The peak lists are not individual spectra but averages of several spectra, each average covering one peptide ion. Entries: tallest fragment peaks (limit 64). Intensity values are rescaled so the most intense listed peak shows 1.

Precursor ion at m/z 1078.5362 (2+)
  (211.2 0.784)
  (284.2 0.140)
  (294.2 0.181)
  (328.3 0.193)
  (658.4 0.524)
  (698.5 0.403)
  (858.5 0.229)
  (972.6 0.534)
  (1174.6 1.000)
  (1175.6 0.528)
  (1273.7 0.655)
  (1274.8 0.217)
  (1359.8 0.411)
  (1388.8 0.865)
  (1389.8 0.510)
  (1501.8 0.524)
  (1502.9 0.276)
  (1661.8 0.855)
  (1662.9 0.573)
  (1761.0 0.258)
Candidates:
* NAPLVC(cam)LDVSDNSISGEIPR (0.90)
Mods: carbamidomethylation on C6 | Matched intensity: 78%
Matched peaks: 658.4 y6, 858.5 y8, 972.6 y9, 1174.6 y11, 1175.6 y11 iso1, 1273.7 y12, 1274.8 y12 iso1, 1388.8 y13, 1389.8 y13 iso1, 1501.8 y14, 1502.9 y14 iso1, 1661.8 y15, 1662.9 y15 iso1, 1761.0 y16

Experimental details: This one is from Zea mays. Fragmentation used: HCD. Fragments were measured at unit resolution, so match them within 0.5 m/z.